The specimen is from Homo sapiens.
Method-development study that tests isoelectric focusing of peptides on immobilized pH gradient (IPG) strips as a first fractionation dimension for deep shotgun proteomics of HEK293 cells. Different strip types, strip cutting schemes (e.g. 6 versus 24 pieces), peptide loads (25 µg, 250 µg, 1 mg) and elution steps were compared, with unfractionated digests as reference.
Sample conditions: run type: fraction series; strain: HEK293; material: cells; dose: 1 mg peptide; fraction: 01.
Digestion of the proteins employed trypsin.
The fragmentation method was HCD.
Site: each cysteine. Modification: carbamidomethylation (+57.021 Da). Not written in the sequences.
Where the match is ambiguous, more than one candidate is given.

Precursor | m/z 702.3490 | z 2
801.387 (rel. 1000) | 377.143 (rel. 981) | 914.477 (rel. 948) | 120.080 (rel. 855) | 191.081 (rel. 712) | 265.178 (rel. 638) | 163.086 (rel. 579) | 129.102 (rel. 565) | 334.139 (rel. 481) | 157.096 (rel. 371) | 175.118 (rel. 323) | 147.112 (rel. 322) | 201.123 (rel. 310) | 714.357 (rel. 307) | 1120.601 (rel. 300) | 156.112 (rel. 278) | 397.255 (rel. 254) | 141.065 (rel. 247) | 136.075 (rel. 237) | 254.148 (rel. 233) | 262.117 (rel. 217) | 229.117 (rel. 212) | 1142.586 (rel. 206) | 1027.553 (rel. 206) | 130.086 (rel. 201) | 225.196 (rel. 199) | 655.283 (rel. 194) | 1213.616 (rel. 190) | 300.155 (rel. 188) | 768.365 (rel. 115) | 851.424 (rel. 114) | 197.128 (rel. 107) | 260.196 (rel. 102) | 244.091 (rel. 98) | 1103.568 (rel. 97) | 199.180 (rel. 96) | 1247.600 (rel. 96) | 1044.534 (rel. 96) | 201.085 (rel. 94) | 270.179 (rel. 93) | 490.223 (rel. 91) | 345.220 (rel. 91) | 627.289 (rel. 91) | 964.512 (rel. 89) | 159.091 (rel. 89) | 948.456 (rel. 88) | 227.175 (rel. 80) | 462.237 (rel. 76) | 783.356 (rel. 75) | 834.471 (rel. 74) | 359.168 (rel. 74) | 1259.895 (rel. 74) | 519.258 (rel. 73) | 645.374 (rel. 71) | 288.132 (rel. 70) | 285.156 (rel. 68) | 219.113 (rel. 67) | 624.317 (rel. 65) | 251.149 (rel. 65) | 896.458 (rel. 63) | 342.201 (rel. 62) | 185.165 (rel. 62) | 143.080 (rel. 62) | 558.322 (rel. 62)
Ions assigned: 120.080 is Imm-F; 129.102 is y1-18; 130.086 is y1-17; 147.112 is y1; 163.086 is a1; 191.081 is b1; 199.180 is internal IL-28; 201.123 is internal LS; 227.175 is internal IL; 229.117 is internal DI; 251.149 is internal HL; 260.196 is y2; 262.117 is b2; 300.155 is internal ADI; 342.201 is internal DIL; 377.143 is b3; 397.255 is y3; 490.223 is b4; 714.357 is y6; 801.387 is y7; 896.458 is y8-18; 914.477 is y8; 1027.553 is y9; 1142.586 is y10; 1213.616 is y11
Ranked matches: {"[Carbamyl]-FADILSMADHLK": "99%"}
Modifications: carbamylation on the N-terminus
Elemental formula: C62H98N16O19S
Theoretical neutral mass: 1402.6915 Da
Share of listed intensity explained: 60%
Protein: F-box only protein 30 (FBXO30, Q8TB52)
Organism: Homo sapiens
Precursor neutral mass: 1402.683 Da